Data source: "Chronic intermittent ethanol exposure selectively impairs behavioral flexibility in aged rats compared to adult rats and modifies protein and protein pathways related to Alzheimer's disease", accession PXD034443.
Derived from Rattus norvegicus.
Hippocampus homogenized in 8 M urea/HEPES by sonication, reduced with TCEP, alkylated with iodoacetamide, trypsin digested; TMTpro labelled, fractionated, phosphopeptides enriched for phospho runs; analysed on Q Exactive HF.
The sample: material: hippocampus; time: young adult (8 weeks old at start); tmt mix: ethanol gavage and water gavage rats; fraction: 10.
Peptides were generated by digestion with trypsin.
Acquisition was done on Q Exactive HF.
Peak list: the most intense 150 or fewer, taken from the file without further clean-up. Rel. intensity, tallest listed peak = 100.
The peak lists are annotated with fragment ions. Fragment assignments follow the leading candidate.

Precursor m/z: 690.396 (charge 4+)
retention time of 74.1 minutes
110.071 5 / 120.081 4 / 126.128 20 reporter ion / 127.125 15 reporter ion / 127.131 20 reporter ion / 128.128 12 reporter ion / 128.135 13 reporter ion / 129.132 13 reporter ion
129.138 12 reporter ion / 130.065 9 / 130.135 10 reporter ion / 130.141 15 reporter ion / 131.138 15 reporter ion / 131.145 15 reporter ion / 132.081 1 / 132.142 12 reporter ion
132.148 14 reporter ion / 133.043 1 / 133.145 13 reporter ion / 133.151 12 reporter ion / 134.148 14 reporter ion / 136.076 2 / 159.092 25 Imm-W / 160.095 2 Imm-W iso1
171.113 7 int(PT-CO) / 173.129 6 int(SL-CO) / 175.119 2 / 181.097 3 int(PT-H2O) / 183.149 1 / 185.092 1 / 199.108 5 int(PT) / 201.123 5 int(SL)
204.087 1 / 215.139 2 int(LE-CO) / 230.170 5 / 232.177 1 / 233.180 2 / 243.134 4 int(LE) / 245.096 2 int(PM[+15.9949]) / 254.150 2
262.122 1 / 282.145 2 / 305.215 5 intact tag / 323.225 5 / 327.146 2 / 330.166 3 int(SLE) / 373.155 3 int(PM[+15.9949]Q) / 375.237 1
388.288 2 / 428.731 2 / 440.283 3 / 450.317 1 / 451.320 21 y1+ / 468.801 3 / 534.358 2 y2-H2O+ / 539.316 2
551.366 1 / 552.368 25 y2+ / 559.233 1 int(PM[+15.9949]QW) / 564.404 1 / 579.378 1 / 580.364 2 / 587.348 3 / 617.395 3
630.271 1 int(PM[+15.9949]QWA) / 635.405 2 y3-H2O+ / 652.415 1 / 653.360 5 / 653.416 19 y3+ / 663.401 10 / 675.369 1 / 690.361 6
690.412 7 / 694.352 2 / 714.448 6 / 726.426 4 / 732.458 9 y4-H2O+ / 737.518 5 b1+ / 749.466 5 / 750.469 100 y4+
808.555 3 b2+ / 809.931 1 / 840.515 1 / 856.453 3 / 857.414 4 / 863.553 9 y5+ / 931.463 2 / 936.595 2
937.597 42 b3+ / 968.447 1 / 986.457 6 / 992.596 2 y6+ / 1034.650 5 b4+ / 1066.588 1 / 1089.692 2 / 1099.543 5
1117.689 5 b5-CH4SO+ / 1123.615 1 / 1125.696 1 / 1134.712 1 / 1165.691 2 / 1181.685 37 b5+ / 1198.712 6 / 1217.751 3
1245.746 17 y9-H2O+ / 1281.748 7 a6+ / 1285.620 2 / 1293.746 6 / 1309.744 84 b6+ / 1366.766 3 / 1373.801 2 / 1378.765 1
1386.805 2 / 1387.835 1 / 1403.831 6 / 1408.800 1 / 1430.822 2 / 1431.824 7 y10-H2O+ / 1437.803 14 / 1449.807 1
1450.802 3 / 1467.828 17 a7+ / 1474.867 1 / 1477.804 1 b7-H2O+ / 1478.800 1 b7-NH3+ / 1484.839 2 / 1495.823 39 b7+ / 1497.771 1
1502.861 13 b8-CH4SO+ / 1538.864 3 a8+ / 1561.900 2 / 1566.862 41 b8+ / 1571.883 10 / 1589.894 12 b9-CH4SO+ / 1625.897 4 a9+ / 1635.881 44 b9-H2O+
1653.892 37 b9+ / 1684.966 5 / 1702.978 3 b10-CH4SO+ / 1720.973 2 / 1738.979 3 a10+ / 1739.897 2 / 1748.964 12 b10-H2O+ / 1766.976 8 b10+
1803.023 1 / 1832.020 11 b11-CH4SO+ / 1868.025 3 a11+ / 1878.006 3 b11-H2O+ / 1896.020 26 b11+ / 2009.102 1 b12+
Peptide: [+304.2071]-K[+304.2071]AEPM[+15.9949]QWASLELPTTK[+304.2071]
Chance of being right: 99%
Lower-ranked matches: none
Molecular formula: C106[13C]21H207N23[15N]6O35S
Explained intensity: 81%
Species: Rattus norvegicus
Neutral mass: 2757.555 Da
Residues whose order the peaks leave open: none